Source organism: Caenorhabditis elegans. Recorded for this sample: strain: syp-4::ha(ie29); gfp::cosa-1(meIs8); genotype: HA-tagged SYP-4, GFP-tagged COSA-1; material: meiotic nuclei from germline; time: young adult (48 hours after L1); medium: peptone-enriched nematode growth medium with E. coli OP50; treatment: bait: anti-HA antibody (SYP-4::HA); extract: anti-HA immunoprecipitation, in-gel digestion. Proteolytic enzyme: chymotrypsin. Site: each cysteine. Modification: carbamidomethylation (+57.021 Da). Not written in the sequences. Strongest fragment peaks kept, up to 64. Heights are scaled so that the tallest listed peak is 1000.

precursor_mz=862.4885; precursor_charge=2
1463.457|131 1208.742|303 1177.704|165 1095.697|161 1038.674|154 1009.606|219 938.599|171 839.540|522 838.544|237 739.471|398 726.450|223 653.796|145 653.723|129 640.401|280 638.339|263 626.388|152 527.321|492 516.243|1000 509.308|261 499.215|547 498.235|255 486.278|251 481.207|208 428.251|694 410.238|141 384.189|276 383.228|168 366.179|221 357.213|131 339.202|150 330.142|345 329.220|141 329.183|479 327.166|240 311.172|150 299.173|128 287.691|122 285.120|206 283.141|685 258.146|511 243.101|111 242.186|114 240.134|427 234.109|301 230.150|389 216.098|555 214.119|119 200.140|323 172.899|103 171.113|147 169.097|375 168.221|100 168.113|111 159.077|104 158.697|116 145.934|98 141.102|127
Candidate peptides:
#1 AKPTTKVIVVGNPANTN (90%)
PTMs: none | Chemical formula: C75H130N22O24 | Calculated mass: 1722.9628 Da | Precursor error: -0.2 ppm | Cleavages seen: 6 of 16 | Specificity: one end was not made by the enzyme | Residues the ladder does not order: A1-K2, P3-V7, V10-N12, P13-N15, T16-N17
Annotated peaks: 234.109 -> y2, 516.243 -> y5, 200.140 -> b2, 726.450 -> b7, 839.540 -> b8, 938.599 -> b9, 1208.742 -> b12, 216.098 -> y2-H2O, 330.142 -> y3-H2O, 498.235 -> y5-H2O, 499.215 -> y5-NH3, 283.141 -> int. NPA, 329.220 -> int. TKV, 384.189 -> int. PANT, 428.251 -> int. KPTT, 527.321 -> int. PTTKV, 640.401 -> int. PTTKVI